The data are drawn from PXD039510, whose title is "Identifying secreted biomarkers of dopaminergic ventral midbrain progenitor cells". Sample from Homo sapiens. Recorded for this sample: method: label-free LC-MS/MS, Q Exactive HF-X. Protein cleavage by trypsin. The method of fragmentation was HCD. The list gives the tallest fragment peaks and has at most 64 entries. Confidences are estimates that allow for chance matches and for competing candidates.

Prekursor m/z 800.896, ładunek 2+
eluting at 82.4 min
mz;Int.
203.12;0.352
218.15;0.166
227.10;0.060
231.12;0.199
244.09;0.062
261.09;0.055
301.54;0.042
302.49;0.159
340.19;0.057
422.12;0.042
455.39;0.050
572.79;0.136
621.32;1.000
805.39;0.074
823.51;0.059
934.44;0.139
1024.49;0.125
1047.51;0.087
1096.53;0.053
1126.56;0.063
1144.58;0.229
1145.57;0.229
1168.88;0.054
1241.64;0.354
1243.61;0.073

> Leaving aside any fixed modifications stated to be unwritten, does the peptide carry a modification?
No, nothing to report.

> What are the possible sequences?
VMEPPLEEESLEAK
Confidence in the match: near certain, 99%
Also possible: none close

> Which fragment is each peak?
218.15 (y2) | 805.39 (y7) | 934.44 (y8) | 1047.51 (y9) | 1144.58 (y10) | 572.79 (y10^2) | 1241.64 (y11) | 621.32 (y11^2) | 231.12 (b2) | 1126.56 (y10-H2O) | 203.12 (a2) | 227.10 (internal EP) | 261.09 (internal ME) | 340.19 (internal PLE)

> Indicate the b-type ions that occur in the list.
b2.

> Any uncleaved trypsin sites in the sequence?
None.

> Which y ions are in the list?
y2, y7, y8, y9, y10 and y11.

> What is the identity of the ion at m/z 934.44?
Identity of m/z 934.44: y8 - the last 8 residues (EEESLEAK), charge 1+.